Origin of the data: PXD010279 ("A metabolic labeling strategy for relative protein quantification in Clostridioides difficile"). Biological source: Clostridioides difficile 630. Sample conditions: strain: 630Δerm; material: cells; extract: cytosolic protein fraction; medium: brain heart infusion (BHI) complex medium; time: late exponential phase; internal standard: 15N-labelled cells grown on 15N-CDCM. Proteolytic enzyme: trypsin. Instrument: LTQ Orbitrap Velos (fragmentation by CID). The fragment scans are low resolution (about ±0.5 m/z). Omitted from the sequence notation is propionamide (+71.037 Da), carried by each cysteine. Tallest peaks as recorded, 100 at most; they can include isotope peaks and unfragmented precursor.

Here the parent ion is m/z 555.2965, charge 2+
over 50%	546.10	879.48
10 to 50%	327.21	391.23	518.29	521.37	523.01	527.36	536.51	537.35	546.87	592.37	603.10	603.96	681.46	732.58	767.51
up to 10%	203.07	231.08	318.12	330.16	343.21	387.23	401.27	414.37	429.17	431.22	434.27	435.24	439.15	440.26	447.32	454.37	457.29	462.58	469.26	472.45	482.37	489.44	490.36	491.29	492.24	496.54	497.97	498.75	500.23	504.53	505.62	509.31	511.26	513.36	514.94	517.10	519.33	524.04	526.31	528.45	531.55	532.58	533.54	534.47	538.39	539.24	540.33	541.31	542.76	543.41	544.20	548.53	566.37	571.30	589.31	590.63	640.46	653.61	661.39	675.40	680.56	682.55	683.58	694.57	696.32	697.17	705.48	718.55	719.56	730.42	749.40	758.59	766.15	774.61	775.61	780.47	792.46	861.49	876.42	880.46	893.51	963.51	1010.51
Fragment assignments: 434.27 y4, 521.37 y5 +S, 592.37 y6 +A, 705.48 y7 +I, 792.46 y8 +S, 879.48 y9 +S, 1010.51 y10 +M, 231.08 b2 +VM, 318.12 b3 +S, 518.29 b5 +SI, 589.31 b6 +A, 876.42 b9 +SSL, 963.51 b10 +S, 861.49 y9-H2O, 387.23 b4-H2O, 500.23 b5-H2O, 571.30 b6-H2O, 203.07 a2, 546.10 parent-H2O++, 519.33 b5 13C, 880.46 y9 13C
Suggested sequence: VMSSIASSLSK
Posterior probability: 0.99
Close rivals: -
Mods: none
Formula: C46H84N12O17S
Calculated mass: 1108.5798 Da
Matched intensity: 40%
Cleavages seen: 9 of 10
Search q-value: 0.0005